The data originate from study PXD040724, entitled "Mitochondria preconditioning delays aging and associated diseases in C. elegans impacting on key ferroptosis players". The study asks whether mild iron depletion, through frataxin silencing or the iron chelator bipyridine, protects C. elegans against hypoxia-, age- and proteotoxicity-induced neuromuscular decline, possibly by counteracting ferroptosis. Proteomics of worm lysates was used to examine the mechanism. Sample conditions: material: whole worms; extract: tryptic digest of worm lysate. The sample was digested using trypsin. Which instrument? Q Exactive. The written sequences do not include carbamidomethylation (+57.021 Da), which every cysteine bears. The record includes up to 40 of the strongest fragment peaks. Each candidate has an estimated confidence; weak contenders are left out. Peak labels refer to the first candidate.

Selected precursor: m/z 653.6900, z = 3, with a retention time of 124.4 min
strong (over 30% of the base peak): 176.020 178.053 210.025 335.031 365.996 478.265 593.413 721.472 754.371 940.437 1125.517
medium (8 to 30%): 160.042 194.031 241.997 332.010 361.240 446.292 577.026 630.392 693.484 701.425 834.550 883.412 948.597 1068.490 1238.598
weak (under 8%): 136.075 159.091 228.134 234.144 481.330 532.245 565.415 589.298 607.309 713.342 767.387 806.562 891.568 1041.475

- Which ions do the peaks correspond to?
  234.144 (y2 +SK) | 478.265 (y4 +PF) | 607.309 (y5 +E) | 754.371 (y6 +F) | 883.412 (y7 +E) | 940.437 (y8 +G) | 1068.490 (y10 +GA) | 1125.517 (y11 +G) | 1238.598 (y12 +I) | 593.413 (b5) | 721.472 (b6 +Q) | 361.240 (b6^2) | 834.550 (b7 +I) | 891.568 (b8 +G) | 446.292 (b8^2) | 948.597 (b9 +G) | 589.298 (y5-18) | 565.415 (a5) | 806.562 (a7) | 228.134 (int IGG)

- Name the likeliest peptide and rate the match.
  RPILIQIGGAGEFEPFSK (90%)

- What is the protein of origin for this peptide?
  Uncharacterized protein R05D3.9 (R05D3.9/R05D3.10, P34542), residues 480 to 497.

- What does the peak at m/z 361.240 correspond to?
  The peak at m/z 361.240 is assigned to b6^2, which represents the first 6 residues (RPILIQ), charge 2+.

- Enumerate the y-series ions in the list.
  y2, y4, y5, y6, y7, y8, y10, y11 and y12.